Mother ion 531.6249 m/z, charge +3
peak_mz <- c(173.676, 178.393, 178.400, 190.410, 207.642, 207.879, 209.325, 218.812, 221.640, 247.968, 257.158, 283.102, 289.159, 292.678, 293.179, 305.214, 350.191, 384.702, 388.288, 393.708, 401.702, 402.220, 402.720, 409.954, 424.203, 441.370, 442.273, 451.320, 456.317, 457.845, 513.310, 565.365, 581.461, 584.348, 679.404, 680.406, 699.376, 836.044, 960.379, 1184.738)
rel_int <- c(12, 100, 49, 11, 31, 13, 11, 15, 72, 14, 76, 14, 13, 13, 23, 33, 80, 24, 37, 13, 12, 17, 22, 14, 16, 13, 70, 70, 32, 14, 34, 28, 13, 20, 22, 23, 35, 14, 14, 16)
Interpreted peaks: 451.320 -> y1 | 565.365 -> y2 | 679.404 -> y3 | 442.273 -> b1 | 221.640 -> b1++ | 513.310 -> b2 | 257.158 -> b2++ | 584.348 -> b3 | 292.678 -> b3++ | 699.376 -> b4 | 350.191 -> b4++ | 393.708 -> b5++ | 384.702 -> b5-H2O++ | 305.214 -> whole tag
Best match: (+304.21)-HAADSQNNK(+304.21)
Conf.: confident, 99%
Modifications: a TMTpro tag on the N-terminus and a TMTpro tag on K9; Precursor error: -2.2 ppm; Explained intensity: 51%; Protein match: Nucleoporin NUP2 (NUP2, P32499); Location: 291-299; Protein's organism: Saccharomyces cerevisiae

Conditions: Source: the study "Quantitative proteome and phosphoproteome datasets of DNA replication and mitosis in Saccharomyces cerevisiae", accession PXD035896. Sample from Saccharomyces cerevisiae. Conditions of this sample: strain: W303; material: cells; genotype: wild type; medium: YEPD (yeast extract, peptone, glucose); method: TMT isobaric labelling. Digestion of the proteins employed trypsin. Spectra were acquired by HCD fragmentation.